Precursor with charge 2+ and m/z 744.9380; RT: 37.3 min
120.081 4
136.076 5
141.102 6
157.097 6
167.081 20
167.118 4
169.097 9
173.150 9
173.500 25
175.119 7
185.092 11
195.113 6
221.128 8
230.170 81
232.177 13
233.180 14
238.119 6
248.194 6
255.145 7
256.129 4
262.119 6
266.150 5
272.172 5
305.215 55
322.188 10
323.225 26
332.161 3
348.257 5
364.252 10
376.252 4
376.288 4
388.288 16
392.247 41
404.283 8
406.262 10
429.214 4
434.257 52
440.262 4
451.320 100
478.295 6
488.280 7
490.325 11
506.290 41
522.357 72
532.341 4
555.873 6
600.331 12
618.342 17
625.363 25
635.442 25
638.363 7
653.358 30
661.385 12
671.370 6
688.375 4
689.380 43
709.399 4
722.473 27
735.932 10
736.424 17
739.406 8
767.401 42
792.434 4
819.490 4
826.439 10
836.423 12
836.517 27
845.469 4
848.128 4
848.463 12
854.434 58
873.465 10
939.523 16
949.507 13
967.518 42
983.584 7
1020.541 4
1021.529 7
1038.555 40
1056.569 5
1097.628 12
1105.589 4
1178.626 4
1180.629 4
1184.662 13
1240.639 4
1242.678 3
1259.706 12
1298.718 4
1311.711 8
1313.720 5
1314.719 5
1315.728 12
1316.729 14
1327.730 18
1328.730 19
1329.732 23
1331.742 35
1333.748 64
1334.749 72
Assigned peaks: 451.320 y1+ +K[+304.2071]; 522.357 y2+ +A; 635.442 y3+ +L; 722.473 y4+ +S; 836.517 y5+ +N; 983.584 y6+ +F; 1097.628 y7+ +N; 392.247 b1+ +[+304.2071]-S; 506.290 b2+ +N; 653.358 b3+ +F; 767.401 b4+ +N; 854.434 b5+ +S; 967.518 b6+ +L; 1038.555 b7+ +A; 819.490 y5-NH3+; 488.280 b2-H2O+; 836.423 b5-H2O+; 949.507 b6-H2O+; 1020.541 b7-H2O+; 1021.529 b7-NH3+; 364.252 a1+; 478.295 a2+; 625.363 a3+; 739.406 a4+; 826.439 a5+; 939.523 a6+; 735.932 p-H2O++; 736.424 p-NH3++; 262.119 internal-NF; 120.081 immonium F; 305.215 intact tag
Ranked matches:
1. [+304.2071]-SNFNSLAK[+304.2071] 99%
PTMs: a TMTpro tag on the N-terminus and a TMTpro tag on K8; Error: +1.4 ppm; Cleavages seen: 7 of 7; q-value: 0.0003; Neutral mass: 1487.861 Da; Order taken from the database: none

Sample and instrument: Taxon: Rattus norvegicus. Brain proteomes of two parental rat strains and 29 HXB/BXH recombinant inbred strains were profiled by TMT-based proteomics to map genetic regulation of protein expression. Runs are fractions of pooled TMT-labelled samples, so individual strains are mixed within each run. Experimental condition: material: whole brain. The peptides come from proteins digested with trypsin. Instrument: Orbitrap Fusion (fragmentation by HCD).